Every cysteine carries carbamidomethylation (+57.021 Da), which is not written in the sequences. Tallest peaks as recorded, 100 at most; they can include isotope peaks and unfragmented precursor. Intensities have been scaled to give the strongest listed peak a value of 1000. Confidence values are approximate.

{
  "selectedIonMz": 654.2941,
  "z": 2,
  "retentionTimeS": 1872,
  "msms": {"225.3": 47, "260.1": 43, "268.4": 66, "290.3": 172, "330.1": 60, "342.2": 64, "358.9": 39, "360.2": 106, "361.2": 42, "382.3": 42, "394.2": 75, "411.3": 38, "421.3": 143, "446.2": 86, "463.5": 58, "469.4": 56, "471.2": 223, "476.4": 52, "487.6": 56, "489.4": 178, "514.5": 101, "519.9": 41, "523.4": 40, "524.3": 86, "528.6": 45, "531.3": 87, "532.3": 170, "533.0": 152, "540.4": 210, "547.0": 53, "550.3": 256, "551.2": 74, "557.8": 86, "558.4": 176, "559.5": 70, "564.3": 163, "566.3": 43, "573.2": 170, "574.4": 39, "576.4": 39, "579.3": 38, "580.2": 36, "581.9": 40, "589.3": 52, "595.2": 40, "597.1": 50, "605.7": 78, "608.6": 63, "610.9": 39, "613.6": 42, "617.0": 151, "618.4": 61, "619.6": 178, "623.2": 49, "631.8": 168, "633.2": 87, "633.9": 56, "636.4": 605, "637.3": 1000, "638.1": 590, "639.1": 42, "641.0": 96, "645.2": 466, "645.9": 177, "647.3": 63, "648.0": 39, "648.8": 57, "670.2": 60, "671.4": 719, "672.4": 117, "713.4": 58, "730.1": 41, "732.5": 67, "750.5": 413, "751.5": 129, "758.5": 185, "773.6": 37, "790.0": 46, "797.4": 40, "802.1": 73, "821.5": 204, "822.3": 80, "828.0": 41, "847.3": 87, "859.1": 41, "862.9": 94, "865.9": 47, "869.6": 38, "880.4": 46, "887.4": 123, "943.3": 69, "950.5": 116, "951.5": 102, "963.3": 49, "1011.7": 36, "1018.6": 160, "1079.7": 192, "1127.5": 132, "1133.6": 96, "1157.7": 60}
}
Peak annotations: 290.3 y2; 421.3 y3; 550.3 y4; 637.3 y5; 750.5 y6; 821.5 y7; 411.3 y7²⁺; 950.5 y8; 1079.7 y9; 558.4 b5; 671.4 b6; 758.5 b7; 887.4 b8; 1018.6 b9; 1133.6 b10; 732.5 y6-H2O; 869.6 b8-H2O; 540.4 y9²⁺ or b5-H2O; 645.2 precursor-H2O²⁺; 551.2 y4 isotope; 559.5 b5 isotope; 672.4 b6 isotope; 751.5 y6 isotope
Candidate: DIEEAISEMDR
How sure: very high
Modifications: none; Precursor mass error: +1.9 ppm; Share of listed intensity explained: 43%; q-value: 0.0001; Taxon: Eubacterium limosum; Neutral mass: 1306.574 Da; Order not fixed by the main ion series: D1-I2

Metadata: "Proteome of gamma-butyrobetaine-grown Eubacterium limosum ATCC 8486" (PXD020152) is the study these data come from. The sample comes from Eubacterium limosum. Sample details: strain: ATCC 8486; genome: CP019962.1; material: cells; treatment: gamma-butyrobetaine as growth substrate; dose: 50 mM; medium: defined anaerobic low salt medium. The digestion used trypsin. The peptides were measured on Orbitrap Fusion. MS2 resolution: low (0.5 m/z tolerance).